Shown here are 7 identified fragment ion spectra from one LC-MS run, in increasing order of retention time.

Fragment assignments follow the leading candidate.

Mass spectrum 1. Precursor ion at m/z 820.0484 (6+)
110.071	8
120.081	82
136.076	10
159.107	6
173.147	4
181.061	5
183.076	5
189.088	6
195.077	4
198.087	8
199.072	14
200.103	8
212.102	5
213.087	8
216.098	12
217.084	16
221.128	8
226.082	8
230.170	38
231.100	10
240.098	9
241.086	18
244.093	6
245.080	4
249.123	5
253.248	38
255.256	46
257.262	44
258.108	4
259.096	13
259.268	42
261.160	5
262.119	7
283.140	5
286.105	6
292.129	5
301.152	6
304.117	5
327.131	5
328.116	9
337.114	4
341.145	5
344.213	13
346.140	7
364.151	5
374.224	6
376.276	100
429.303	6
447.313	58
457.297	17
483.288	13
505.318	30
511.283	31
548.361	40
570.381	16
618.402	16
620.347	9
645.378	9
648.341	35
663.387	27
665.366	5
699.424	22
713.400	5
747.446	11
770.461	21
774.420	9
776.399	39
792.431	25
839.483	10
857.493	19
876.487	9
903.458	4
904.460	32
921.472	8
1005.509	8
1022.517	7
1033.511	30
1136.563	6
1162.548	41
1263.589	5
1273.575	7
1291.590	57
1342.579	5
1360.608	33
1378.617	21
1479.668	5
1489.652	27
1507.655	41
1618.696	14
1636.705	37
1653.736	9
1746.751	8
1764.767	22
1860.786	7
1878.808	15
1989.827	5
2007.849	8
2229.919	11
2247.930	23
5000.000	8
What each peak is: 376.276 (y(1)) | 447.313 (y(2)) | 548.361 (y(3)) | 663.387 (y(4)) | 792.431 (y(5)) | 921.472 (y(6)) | 1022.517 (y(7)) | 1136.563 (y(8)) | 374.224 (b(2)) | 511.283 (b(3)) | 648.341 (b(4)) | 776.399 (b(5)) | 904.460 (b(6)) | 1033.511 (b(7)) | 1162.548 (b(8)) | 1291.590 (b(9)) | 1378.617 (b(10)) | 1507.655 (b(11)) | 1636.705 (b(12)) | 1764.767 (b(13)) | 1878.808 (b(14)) | 2007.849 (b(15)) | 429.303 (y(2)-H2O) | 645.378 (y(4)-H2O) | 774.420 (y(5)-H2O) | 903.458 (y(6)-H2O) | 1273.575 (b(9)-H2O) | 1360.608 (b(10)-H2O) | 1489.652 (b(11)-H2O) | 1618.696 (b(12)-H2O) | 1746.751 (b(13)-H2O) | 1860.786 (b(14)-H2O) | 1989.827 (b(15)-H2O) | 2247.930 (b(18)-H2O) | 483.288 (a(3)) | 620.347 (a(4)) | 1005.509 (a(7)) | 1263.589 (a(9)) | 1479.668 (a(11)) | 189.088 (internal ES-CO) | 198.087 (internal NT-H2O) | 199.072 (internal ES-H2O) | 200.103 (internal AQ) | 213.087 (internal TE-H2O) | 216.098 (internal NT) | 217.084 (internal ES) | 221.128 (internal TF-CO) | 226.082 (internal NE-H2O) | 231.100 (internal TE) | 240.098 (internal QE-H2O) | 244.093 (internal NE) | 249.123 (internal TF) | 258.108 (internal QE) | 261.160 (internal FL) | 262.119 (internal FN) | 283.140 (internal NSV-H2O) | 292.129 (internal SGF) | 301.152 (internal NSV) | 346.140 (internal SEF-H2O) | 364.151 (internal SEF) | 110.071 (imm H) | 120.081 (imm F) | 230.170 (whole tag)
Possible peptides:
1) [TMT6plex]-SGHHQQEEESEEQNEGNSVLSGFSSEFLAQTFNTEEDTAK[TMT6plex], 99%
Elemental formula: C201[13C]8H314N54[15N]2O81
Matched intensity: 70%
Precursor neutral mass: 4914.247 Da

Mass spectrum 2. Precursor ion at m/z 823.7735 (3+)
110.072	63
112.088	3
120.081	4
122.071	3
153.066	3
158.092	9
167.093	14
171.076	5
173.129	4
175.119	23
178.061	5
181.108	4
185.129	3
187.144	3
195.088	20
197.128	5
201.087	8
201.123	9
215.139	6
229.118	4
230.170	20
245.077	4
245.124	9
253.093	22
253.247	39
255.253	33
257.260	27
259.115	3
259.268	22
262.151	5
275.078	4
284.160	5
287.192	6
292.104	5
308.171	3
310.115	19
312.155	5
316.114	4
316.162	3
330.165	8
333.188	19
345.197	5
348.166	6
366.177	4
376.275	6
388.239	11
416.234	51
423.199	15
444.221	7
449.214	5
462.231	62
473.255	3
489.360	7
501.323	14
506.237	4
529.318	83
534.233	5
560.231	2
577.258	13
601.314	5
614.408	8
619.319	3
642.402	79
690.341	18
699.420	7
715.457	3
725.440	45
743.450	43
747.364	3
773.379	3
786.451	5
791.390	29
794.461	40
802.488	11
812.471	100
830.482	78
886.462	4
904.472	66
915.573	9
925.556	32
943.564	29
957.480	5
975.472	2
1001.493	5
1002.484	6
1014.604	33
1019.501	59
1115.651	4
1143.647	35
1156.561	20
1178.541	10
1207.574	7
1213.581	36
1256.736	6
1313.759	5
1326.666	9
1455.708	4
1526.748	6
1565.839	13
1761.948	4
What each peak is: 175.119 (y(1)) | 262.151 (y(2)) | 333.188 (y(3)) | 462.231 (y(4)) | 577.258 (y(5)) | 690.341 (y(6)) | 791.390 (y(7)) | 904.472 (y(8)) | 1019.501 (y(9)) | 1156.561 (y(10)) | 1213.581 (y(11)) | 1326.666 (y(12)) | 1455.708 (y(13)) | 1526.748 (y(14)) | 287.192 (b(1)) | 416.234 (b(2)) | 529.318 (b(3)) | 642.402 (b(4)) | 743.450 (b(5)) | 830.482 (b(6)) | 943.564 (b(7)) | 1014.604 (b(8)) | 1143.647 (b(9)) | 1256.736 (b(10)) | 1313.759 (b(11)) | 1565.839 (b(13)) | 158.092 (y(1)-NH3) | 245.124 (y(2)-NH3) | 316.162 (y(3)-NH3) | 444.221 (y(4)-H2O) | 560.231 (y(5)-NH3) | 773.379 (y(7)-H2O) | 886.462 (y(8)-H2O) | 1001.493 (y(9)-H2O) | 725.440 (b(5)-H2O) | 812.471 (b(6)-H2O) | 925.556 (b(7)-H2O) | 1761.948 (b(15)-H2O) | 388.239 (a(2)) | 501.323 (a(3)) | 614.408 (a(4)) | 715.457 (a(5)) | 802.488 (a(6)) | 915.573 (a(7)) | 1115.651 (a(9)) | 167.093 (internal GH-CO) | 173.129 (internal SL-CO) | 185.129 (internal LA) | 187.144 (internal LT-CO) | 195.088 (internal GH) | 197.128 (internal LT-H2O) | 201.087 (internal AE) | 201.123 (internal SL) | 215.139 (internal LT) | 229.118 (internal DL) | 245.077 (internal DE) | 253.093 (internal HD) | 308.171 (internal LGH) | 310.115 (internal GHD) | 312.155 (internal DLT-H2O) | 316.114 (internal DEA) | 330.165 (internal DLT) | 366.177 (internal HDL) | 423.199 (internal LGHD) | 110.072 (imm H) | 112.088 (imm R-NH3) | 230.170 (whole tag)
Possible peptides:
1) [TMT6plex]-GEILTSLAELGHDLTLDEASR, 99%
Elemental formula: C103[13C]4H178N27[15N]O38
Matched intensity: 82%
Precursor neutral mass: 2468.299 Da

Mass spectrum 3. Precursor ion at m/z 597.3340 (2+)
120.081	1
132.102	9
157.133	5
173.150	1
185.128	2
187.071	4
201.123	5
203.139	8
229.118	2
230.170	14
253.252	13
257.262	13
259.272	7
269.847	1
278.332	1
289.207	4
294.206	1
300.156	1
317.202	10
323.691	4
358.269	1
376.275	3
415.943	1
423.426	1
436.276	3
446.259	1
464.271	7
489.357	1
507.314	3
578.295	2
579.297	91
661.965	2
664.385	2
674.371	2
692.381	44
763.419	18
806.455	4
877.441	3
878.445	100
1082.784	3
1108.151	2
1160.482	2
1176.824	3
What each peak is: 132.102 (y(1)) | 203.139 (y(2)) | 317.202 (b(1)) | 464.271 (b(2)) | 579.297 (b(3)) | 692.381 (b(4)) | 763.419 (b(5)) | 878.445 (b(6)) | 185.128 (y(2)-H2O) | 446.259 (b(2)-H2O) | 674.371 (b(4)-H2O) | 289.207 (a(1)) | 436.276 (a(2)) | 664.385 (a(4)) | 187.071 (internal AD) | 201.123 (internal DL-CO) | 229.118 (internal DL) | 300.156 (internal DLA) | 120.081 (imm F) | 230.170 (whole tag)
Possible peptides:
1) [TMT6plex]-SFDLADLAL, 99%
Elemental formula: C52[13C]4H89N10[15N]O17
Matched intensity: 81%
Precursor neutral mass: 1192.653 Da

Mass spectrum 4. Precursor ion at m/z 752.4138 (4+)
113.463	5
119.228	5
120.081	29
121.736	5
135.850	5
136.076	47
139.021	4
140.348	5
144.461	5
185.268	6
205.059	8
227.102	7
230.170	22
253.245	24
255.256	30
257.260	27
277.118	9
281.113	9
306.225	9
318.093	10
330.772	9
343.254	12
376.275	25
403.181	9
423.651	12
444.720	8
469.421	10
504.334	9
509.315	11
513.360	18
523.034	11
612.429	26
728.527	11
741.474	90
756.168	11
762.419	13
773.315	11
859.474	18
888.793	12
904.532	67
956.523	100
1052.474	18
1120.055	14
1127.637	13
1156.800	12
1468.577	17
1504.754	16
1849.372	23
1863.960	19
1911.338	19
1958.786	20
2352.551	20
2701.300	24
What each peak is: 376.275 (y(1)) | 504.334 (y(2)) | 762.419 (y(4)) | 859.474 (y(5)) | 956.523 (y(6)) | 343.254 (b(1)) | 513.360 (b(3)) | 612.429 (b(4)) | 741.474 (b(5)) | 904.532 (b(6)) | 227.102 (internal PE) | 277.118 (internal FE) | 318.093 (internal SDD) | 120.081 (imm F) | 136.076 (imm Y) | 230.170 (whole tag)
Possible peptides:
1) [TMT6plex]-LIGVEYIISDDIFETLPPEEQK[TMT6plex], 90%
Elemental formula: C133[13C]8H222N26[15N]2O43
Matched intensity: 51%
Precursor neutral mass: 3005.626 Da

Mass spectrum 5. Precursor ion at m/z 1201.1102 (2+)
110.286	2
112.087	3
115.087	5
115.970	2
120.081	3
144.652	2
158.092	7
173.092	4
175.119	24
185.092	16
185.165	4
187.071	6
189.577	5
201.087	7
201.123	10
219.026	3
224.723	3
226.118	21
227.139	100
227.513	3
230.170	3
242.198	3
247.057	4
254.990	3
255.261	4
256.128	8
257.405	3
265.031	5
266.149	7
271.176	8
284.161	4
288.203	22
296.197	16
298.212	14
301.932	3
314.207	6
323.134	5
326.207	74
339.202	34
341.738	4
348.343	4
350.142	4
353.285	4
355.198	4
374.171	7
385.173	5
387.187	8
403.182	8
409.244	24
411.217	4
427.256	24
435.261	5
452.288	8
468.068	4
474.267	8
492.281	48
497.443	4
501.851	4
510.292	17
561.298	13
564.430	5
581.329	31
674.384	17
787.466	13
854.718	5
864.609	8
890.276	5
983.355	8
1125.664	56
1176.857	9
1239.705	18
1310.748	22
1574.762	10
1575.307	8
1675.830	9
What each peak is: 175.119 (y(1)) | 288.203 (y(2)) | 474.267 (y(4)) | 561.298 (y(5)) | 674.384 (y(6)) | 787.466 (y(7)) | 1125.664 (y(10)) | 1239.705 (y(11)) | 1310.748 (y(12)) | 1574.762 (y(14)) | 227.139 (b(2)) | 326.207 (b(3)) | 427.256 (b(4)) | 158.092 (y(1)-NH3) | 271.176 (y(2)-NH3) | 409.244 (b(4)-H2O) | 510.292 (b(5)-H2O) | 581.329 (b(6)-H2O) | 298.212 (a(3)) | 173.092 (internal TA) | 187.071 (internal DA) | 201.087 (internal AE) | 201.123 (internal VT) | 226.118 (internal PQ) | 265.031 (internal C[+45.9877]D) | 296.197 (internal LVT-H2O) | 314.207 (internal LVT) | 339.202 (internal PQL) | 387.187 (internal LSGE) | 403.182 (internal TTAE) | 452.288 (internal PQLI) | 112.087 (imm R-NH3)
Possible peptides:
1) [+42.0106]-ALVTTAEVC[+45.9877]DANPQLILSGELR, 90%
Precursor neutral mass: 2400.206 Da

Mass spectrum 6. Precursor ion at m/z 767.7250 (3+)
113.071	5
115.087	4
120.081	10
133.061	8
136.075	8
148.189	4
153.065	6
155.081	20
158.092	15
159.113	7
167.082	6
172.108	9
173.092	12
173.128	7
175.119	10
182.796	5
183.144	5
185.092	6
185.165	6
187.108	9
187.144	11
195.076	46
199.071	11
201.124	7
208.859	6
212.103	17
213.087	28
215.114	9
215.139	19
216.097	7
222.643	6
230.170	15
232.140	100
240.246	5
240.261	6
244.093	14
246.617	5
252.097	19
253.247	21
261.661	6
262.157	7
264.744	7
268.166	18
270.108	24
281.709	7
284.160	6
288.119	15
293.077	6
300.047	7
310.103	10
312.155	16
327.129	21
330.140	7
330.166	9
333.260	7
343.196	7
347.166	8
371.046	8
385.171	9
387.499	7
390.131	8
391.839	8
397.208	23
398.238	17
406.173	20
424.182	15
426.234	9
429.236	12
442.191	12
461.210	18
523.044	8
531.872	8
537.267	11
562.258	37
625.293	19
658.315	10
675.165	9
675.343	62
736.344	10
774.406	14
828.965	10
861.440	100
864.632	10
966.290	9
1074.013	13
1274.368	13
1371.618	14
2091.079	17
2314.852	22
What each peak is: 175.119 (y(1)) | 232.140 (y(2)) | 347.166 (y(3)) | 461.210 (y(4)) | 562.258 (y(5)) | 675.343 (y(6)) | 774.406 (y(7)) | 861.440 (y(8)) | 288.119 (b(3)) | 385.171 (b(4)) | 442.191 (b(5)) | 158.092 (y(1)-NH3) | 215.114 (y(2)-NH3) | 330.140 (y(3)-NH3) | 658.315 (y(6)-NH3) | 213.087 (b(2)-H2O) | 270.108 (b(3)-H2O) | 424.182 (b(5)-H2O) | 537.267 (b(6)-H2O) | 212.103 (internal GPG) | 268.166 (internal PGL) | 312.155 (internal LES-H2O) | 330.166 (internal LES) | 343.196 (internal QTI) | 397.208 (internal PGLE) | 429.236 (internal ESLV)
Possible peptides:
1) [Acetyl]-STGPGLESLVDQTISVITNDGR, 99%
Elemental formula: C96H161N27O38
Matched intensity: 48%
Precursor neutral mass: 2300.153 Da

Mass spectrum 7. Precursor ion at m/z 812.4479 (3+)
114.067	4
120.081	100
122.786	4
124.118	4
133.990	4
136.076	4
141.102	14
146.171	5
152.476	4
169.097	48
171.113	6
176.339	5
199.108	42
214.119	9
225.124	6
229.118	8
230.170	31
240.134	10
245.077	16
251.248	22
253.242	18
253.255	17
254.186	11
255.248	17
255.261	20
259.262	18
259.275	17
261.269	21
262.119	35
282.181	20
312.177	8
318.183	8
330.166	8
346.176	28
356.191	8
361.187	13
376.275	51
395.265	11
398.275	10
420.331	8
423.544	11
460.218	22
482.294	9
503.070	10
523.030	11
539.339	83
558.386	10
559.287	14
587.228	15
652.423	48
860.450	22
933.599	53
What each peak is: 376.275 (y(1)) | 539.339 (y(2)) | 652.423 (y(3)) | 933.599 (y(6)) | 199.108 (b(2)) | 346.176 (b(3)) | 460.218 (b(4)) | 559.287 (b(5)) | 171.113 (a(2)) | 318.183 (a(3)) | 141.102 (internal AP-CO) | 169.097 (internal AP) | 214.119 (internal NV) | 229.118 (internal VE) | 240.134 (internal APA) | 245.077 (internal ED) | 262.119 (internal FN) | 282.181 (internal PAI) | 361.187 (internal VFN) | 395.265 (internal PAIL) | 120.081 (imm F) | 136.076 (imm Y) | 230.170 (whole tag)
Possible peptides:
1) [Acetyl]-GVFNVEDEITSVVAPAILYK[TMT6plex], 90%
Elemental formula: C110[13C]4H180N23[15N]O34
Matched intensity: 67%
Precursor neutral mass: 2434.322 Da

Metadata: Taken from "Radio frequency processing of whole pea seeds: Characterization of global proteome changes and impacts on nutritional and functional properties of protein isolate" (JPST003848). The specimen is from Lathyrus oleraceus subsp. oleraceus. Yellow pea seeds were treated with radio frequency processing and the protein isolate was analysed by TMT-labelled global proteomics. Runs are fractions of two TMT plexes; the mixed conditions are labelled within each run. Sample details: material: seed protein isolate. Cleavage enzyme: trypsin. The instrument in this experiment was Q Exactive.